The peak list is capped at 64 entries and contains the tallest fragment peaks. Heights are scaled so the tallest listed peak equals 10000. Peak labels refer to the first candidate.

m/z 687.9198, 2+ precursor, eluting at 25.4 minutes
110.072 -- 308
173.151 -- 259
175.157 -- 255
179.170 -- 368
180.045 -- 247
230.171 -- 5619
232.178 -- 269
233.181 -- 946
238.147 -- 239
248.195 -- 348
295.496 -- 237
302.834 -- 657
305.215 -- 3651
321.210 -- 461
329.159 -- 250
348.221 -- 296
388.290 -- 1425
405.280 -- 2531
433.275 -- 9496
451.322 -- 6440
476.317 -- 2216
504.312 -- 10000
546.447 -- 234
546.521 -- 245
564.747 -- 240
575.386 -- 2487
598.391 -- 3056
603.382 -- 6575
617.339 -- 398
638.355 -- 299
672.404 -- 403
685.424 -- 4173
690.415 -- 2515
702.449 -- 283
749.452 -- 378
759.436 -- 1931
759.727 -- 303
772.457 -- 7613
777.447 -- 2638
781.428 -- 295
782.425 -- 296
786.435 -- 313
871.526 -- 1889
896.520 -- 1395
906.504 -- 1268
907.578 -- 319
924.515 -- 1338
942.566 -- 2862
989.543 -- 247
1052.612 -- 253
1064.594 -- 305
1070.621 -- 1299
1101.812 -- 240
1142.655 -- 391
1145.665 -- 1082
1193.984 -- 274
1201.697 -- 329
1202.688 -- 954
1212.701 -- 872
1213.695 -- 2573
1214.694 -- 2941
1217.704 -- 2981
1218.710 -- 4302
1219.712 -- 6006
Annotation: y1 +K(+304.21) at 451.322; y2 +F at 598.391; y3 +S at 685.424; y4 +S at 772.457; y5 +V at 871.526; y6 +A at 942.566; b1 +(+304.21)-Q at 433.275; b2 +A at 504.312; b3 +V at 603.382; b4 +S at 690.415; b5 +S at 777.447; b6 +F at 924.515; b4-H2O at 672.404; b5-H2O at 759.436; b6-H2O at 906.504; a1 at 405.280; a2 at 476.317; a3 at 575.386; a5 at 749.452; a6 at 896.520; whole tag at 305.215
Best match: (+304.21)-QAVSSFK(+304.21), 99%
Modified residues: a TMTpro tag on the N-terminus and a TMTpro tag on K7 | Elemental formula: C50[13C]14H105N11[15N]4O17 | Theoretical neutral mass: 1373.8164 Da | Explained intensity: 65% | Backbone bonds with an ion: 6 of 6 | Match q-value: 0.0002 | Measured neutral mass: 1373.825 Da | Order not shown by the fragments: none

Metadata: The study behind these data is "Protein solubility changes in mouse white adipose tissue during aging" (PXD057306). Taxon: Mus musculus. The study examines how protein solubility (the insoluble proteome) changes in mouse white adipose tissue with aging. Soluble and insoluble tissue fractions were labeled with 18-plex TMT, pooled into one mix, and analyzed as a series of basic pH reverse phase fractions. The sample: run type: fraction series; material: white adipose tissue; fraction: basic pH reverse phase fraction 34. The protease here was trypsin. Which instrument and fragmentation? Q Exactive HF and HCD.